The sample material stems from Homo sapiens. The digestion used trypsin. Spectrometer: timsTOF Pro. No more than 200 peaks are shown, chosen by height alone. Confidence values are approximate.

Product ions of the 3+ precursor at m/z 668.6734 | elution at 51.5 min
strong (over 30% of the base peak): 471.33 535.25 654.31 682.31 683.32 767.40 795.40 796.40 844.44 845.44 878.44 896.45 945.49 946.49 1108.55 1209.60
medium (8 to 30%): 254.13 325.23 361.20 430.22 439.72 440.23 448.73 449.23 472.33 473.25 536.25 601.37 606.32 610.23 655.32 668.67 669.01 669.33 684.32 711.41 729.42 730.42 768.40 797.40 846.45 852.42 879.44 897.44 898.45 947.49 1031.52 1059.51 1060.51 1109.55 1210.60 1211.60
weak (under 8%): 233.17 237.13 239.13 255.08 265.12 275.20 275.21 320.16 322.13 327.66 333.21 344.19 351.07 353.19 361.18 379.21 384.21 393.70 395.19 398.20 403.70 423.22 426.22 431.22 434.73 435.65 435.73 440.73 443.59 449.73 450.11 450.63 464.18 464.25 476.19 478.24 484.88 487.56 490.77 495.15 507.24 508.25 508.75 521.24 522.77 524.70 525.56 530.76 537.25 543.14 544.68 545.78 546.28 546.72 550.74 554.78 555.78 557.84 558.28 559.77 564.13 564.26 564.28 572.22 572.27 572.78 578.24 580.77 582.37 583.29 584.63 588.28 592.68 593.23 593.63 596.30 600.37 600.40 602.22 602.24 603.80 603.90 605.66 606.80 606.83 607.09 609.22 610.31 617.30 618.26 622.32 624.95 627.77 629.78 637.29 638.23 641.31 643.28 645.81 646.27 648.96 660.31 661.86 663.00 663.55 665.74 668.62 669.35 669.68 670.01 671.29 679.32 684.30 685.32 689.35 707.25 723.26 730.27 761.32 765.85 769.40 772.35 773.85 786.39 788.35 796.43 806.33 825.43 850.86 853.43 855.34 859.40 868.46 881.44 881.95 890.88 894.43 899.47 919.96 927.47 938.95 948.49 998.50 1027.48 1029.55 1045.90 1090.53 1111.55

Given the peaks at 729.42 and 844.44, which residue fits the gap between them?
The step is 115.02; aspartate (D) has residue mass 115.03 and matches it.

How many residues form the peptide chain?
It contains 16 residues.

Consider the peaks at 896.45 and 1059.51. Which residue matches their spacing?
They sit 163.06 apart, and that matches tyrosine (Y) (residue mass 163.06).

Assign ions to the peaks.
275.21: y2 +KK, 471.33: y4 +PV, 600.37: y5 +E, 729.42: y6 +E, 844.44: y7 +D, 945.49: y8 +T, 473.25: y8(2+), 1108.55: y9 +Y, 554.78: y9(2+), 1209.60: y10 +T, 661.86: y11(2+) +I, 361.20: b3 +RGF, 535.25: b4 +C(+71.04), 682.31: b5 +F, 795.40: b6 +I, 398.20: b6(2+), 896.45: b7 +T, 448.73: b7(2+), 1059.51: b8 +Y, 582.37: y5-H2O, 711.41: y6-H2O, 927.47: y8-H2O, 1090.53: y9-H2O, 545.78: y9-H2O(2+), 596.30: y10-H2O(2+), 878.44: b7-H2O, 439.72: b7-H2O(2+), 572.27: b9-NH3(2+), 629.78: b10-NH3(2+), 333.21: a3, 654.31: a5, 767.40: a6, 663.00: prec-NH3(3+), 668.67: prec(3+), 265.12: internal TY, 325.23: internal PVK, 449.23: b7(2+)+i, 449.73: b7(2+)+2i, 536.25: b4+i, 537.25: b4+2i, 546.28: y9-H2O(2+)+i, 572.78: b9-NH3(2+)+i, 655.32: a5+i, 683.32: b5+i, 684.32: b5+2i, 730.42: y6+i, 768.40: a6+i, 769.40: a6+2i, 845.44: y7+i, 846.45: y7+2i, 879.44: b7-H2O+i, 897.44: b7+i, 898.45: b7+2i, 946.49: y8+i, 947.49: y8+2i, 948.49: y8+3i, 1060.51: b8+i, 1109.55: y9+i, 1210.60: y10+i, 1211.60: y10+2i

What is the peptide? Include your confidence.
{"RGFC(+71.04)FITYTDEEPVKK": "secure"}

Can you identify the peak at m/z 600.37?
Assignment for m/z 600.37: y5, i.e. the last 5 residues (EPVKK), charge 1+.

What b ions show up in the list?
b3, b4, b5, b6, b7 and b8.